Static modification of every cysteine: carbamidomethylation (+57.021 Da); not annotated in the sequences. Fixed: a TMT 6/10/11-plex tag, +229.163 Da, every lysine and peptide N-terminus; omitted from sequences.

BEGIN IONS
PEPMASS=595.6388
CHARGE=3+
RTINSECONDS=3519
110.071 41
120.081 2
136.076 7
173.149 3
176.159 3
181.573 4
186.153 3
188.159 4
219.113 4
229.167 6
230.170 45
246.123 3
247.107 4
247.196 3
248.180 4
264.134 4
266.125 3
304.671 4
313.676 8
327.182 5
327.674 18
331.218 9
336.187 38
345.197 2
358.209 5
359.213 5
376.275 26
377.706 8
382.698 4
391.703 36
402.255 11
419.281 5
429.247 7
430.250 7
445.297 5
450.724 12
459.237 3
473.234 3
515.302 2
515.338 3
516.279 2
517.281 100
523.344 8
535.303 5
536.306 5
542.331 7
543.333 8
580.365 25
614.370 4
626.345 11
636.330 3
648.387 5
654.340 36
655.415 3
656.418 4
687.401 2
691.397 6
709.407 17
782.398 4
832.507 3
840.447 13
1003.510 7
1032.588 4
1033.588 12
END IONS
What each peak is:
- 376.275: y1 +K
- 523.344: y2 +F
- 580.365: y3 +G
- 709.407: y4 +E
- 840.447: y5 +M
- 1003.510: y6 +Y
- 331.218: b1 +T
- 402.255: b2 +A
- 517.281: b3 +D
- 654.340: b4 +H
- 327.674: b4++
- 782.398: b5 +Q
- 391.703: b5++
- 473.234: b6++ +Y
- 691.397: y4-H2O
- 636.330: b4-H2O
- 382.698: b5-H2O++
- 626.345: a4
- 266.125: int. HQ
- 110.071: H immonium
- 120.081: F immonium
- 136.076: Y immonium
- 230.170: tag ion
Sequences that fit:
1. TADHQYMEGFK | very high, 99%
Chemical formula: C74[13C]8H123N17[15N]2O23S | Calculated monoisotopic mass: 1783.8969 Da | Mass error: -1.3 ppm | Explained intensity: 65% | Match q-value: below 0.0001 | Source protein: Hsp90 co-chaperone Cdc37 (Cdc37, Q61081) | Location: 244-254

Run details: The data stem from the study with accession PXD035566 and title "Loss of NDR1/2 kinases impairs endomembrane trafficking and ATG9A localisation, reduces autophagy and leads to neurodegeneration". Source organism: Mus musculus. Enzyme used for proteolysis: trypsin. The peptide ions were fragmented by HCD; the mass spectrometer was Orbitrap Eclipse.